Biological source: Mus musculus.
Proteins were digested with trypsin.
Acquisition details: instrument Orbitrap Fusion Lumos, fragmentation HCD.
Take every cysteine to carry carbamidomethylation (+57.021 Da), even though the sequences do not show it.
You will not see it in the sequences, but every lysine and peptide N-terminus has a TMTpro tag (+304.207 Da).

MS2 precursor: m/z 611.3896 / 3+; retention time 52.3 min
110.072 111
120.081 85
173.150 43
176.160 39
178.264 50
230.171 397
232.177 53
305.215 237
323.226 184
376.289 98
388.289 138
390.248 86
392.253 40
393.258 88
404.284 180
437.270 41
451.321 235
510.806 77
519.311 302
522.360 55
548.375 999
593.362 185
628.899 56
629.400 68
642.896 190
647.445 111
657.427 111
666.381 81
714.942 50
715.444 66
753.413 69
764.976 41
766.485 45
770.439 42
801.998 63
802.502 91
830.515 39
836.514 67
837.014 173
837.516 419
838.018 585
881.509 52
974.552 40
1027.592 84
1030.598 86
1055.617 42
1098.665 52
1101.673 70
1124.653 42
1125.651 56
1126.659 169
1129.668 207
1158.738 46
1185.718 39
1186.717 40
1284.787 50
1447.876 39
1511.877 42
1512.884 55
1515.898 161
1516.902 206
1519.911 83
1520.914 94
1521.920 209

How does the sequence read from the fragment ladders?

The neutral mass is 1831.147 Da for the 3+ precursor at m/z 611.3896.

y ions: C-terminus first, starting mass water plus a proton (19.018):
y1 451.321: +432.303 = K(+304.21)
y2 548.375: +97.054 = P
y3 647.445: +99.070 = V
Subtracting the last y ion from MH+: 1184.71 = a gap, not read here

b ions: N-terminus first, starting mass one proton (1.007):
b1 404.284: +403.277 = V with the terminal +304.21
b2 519.311: +115.027 = D
b3 666.381: +147.070 = F
b4 753.413: +87.032 = S
b5 1185.718: +432.305 = K(+304.21)
b6 1284.787: +99.069 = V
From the last b ion up to MH+ less water: 529.36 = possibly K(+304.21) + P

Matched peptide: VDFSKVPK. Calculated mass: 1831.139 Da.

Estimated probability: 0.99
Annotated peaks: y1 +K at 451.321 | y2 +P at 548.375 | y3 +V at 647.445 | y6++ +FSK at 657.427 | y7++ +D at 714.942 | b1 +V at 404.284 | b2 +D at 519.311 | b3 +F at 666.381 | b4 +S at 753.413 | b5 +K at 1185.718 | b5++ at 593.362 | b6 +V at 1284.787 | b6++ at 642.896 | a1 at 376.289 | int FSKV at 766.485 | immonium F at 120.081 | tag ion at 305.215 | y7++ iso1 at 715.444 | b5 iso1 at 1186.717